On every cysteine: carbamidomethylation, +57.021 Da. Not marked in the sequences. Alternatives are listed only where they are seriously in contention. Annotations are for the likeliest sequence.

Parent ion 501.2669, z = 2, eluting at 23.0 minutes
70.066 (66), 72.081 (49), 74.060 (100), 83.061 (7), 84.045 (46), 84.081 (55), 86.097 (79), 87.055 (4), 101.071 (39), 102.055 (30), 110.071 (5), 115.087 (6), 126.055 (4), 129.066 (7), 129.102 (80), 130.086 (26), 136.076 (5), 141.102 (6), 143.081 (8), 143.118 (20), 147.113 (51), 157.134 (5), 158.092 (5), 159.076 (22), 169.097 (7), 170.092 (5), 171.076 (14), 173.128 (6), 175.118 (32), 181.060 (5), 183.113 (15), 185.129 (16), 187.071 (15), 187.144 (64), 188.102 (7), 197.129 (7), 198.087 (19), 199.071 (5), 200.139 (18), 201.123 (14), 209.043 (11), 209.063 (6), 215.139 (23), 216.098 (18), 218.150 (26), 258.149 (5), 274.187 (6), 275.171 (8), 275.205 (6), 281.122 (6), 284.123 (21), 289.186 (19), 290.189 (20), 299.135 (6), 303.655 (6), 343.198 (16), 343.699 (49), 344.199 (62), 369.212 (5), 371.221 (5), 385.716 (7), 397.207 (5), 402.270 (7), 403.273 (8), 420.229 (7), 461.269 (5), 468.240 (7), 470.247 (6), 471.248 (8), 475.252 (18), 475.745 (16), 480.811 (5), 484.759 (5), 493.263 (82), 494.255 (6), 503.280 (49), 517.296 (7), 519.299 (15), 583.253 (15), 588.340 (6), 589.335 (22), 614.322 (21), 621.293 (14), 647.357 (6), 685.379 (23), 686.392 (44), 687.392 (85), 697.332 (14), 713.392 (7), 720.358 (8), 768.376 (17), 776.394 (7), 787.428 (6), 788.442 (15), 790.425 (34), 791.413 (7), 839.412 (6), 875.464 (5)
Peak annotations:
imm. P 70.066
imm. T 74.060
imm. Q-NH3 84.045
imm. K-NH3 84.081
imm. L/I 86.097
a1 101.071
y1-H2O 129.102
y1-NH3 130.086
y1 147.113
a2 188.102
b2-H2O 198.087
b2-NH3 199.071
y2-H2O 200.139
y2-NH3 201.123
b2 216.098
y2 218.150
int PAD 284.123
y3 289.186
b3-H2O 299.135
y7^2 343.198
int PADI 397.207
y4 402.270
y5 517.296
y6 588.340
y7 685.379
Shortlist: {"QSTPADIAAK": "99%"}
Error: +0.3 ppm
Intensity explained: 40%
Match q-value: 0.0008
Observed mass: 1000.519 Da

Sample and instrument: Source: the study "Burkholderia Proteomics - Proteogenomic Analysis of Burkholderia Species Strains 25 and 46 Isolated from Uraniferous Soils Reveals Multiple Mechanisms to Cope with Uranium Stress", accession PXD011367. The sample analysed here came from Burkholderia sp. H5.7(2011). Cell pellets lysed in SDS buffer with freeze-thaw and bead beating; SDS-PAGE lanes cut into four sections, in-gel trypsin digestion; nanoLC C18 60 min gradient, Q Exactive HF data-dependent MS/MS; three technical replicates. Experimental condition: strain: SRS-46; genome: SAMN08567954; material: cells; treatment: uranyl nitrate; dose: 1000 µM uranium; time: 1 day; medium: 4 M medium with 0.04% yeast extract. Peptides were produced with trypsin as the protease.